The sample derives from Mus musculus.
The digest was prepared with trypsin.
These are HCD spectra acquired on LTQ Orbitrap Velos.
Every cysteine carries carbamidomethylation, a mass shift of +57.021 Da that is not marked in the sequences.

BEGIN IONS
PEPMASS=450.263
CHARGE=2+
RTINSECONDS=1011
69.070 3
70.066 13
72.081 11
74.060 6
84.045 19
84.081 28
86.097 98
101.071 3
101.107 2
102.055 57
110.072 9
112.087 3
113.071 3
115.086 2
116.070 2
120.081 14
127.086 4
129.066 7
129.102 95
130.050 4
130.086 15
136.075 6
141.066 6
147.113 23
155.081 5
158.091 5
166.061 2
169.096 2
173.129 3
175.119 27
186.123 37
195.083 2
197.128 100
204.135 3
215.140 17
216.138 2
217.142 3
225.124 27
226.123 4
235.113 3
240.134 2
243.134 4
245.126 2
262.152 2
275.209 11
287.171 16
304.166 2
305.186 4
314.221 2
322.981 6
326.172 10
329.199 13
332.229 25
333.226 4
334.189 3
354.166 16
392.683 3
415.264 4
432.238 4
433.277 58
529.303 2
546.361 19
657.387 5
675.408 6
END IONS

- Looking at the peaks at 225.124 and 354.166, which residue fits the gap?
  Difference 129.042, in line with glutamate (E) (residue mass 129.043).

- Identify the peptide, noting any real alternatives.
  [-17.0265]-QLEITGKK 99%

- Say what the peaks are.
  197.128,a2
86.097,imm. L/I
129.102,y1-H2O
433.277,y4
102.055,imm. E
186.123,internal GK
84.081,imm. K-NH3
225.124,b2
332.229,y3
147.113,y1
84.045,a1
546.361,y5
215.140,internal IT
354.166,b3
287.171,internal TGK
130.086,y1-NH3
329.199,y6-H2O++
275.209,y2
326.172,a3
675.408,y6
74.060,imm. T
657.387,y6-H2O
243.134,internal LE
415.264,y4-H2O
101.071,imm. Q
217.142,y4++
314.221,y3-H2O
101.107,imm. K